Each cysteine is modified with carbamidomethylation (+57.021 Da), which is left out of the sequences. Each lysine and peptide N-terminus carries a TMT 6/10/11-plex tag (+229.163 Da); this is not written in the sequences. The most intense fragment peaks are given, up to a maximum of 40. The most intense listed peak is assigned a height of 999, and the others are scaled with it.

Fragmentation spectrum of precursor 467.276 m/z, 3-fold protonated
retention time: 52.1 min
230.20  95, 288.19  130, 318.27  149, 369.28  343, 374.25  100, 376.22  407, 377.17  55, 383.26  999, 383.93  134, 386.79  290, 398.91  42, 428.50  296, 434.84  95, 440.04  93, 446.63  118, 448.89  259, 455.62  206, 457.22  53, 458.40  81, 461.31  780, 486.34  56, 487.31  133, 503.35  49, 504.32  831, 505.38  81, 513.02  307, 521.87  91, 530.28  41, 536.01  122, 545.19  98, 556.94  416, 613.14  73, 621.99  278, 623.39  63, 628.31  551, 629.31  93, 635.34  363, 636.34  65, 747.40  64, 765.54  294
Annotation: 376.22 [y1 +K]; 504.32 [y2 +Q]; 635.34 [y3 +M]; 318.27 [y3(2+)]; 386.79 [y4(2+) +H]; 628.31 [b4]; 765.54 [b5 +H]; 383.26 [b5(2+)]; 448.89 [b6(2+) +M]; 513.02 [b7(2+) +Q]; 486.34 [y2-18]; 487.31 [y2-17]; 747.40 [b5-18]; 374.25 [b5-18(2+)]; 461.31 [parent-18(3+)]; 377.17 [y1 isotope]; 505.38 [y2 isotope]; 629.31 [b4 isotope]; 636.34 [y3 isotope]
Proposed sequence: LLGDHMQK
Confidence in the match: very high
Other possibilities: none in contention
Modified residues: only the fixed ones
Calculated mass: 1398.8059 Da
Backbone bonds with an ion: 4 of 7
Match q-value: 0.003
Protein match: Lactoperoxidase (LPO, P22079)
Location: 433-440
Taxon: Homo sapiens
Neutral mass: 1398.806 Da
Termini: one end was not made by the enzyme
Residues the ladder does not order: L1-D4

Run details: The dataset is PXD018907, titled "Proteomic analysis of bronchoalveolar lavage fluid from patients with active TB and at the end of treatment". This sample is of Homo sapiens origin. Conditions of this sample: material: bronchoalveolar lavage fluid supernatant; mixed groups: active TB pretreatment and end of treatment in one TMT set; extract: albumin and IgG depleted, C18 StageTip fractionated peptides; fraction: fraction 5. Cleaved with trypsin. Fragmentation by CID; spectra measured on Orbitrap Fusion Lumos. Fragment masses are of low resolution, good to about 0.5 m/z.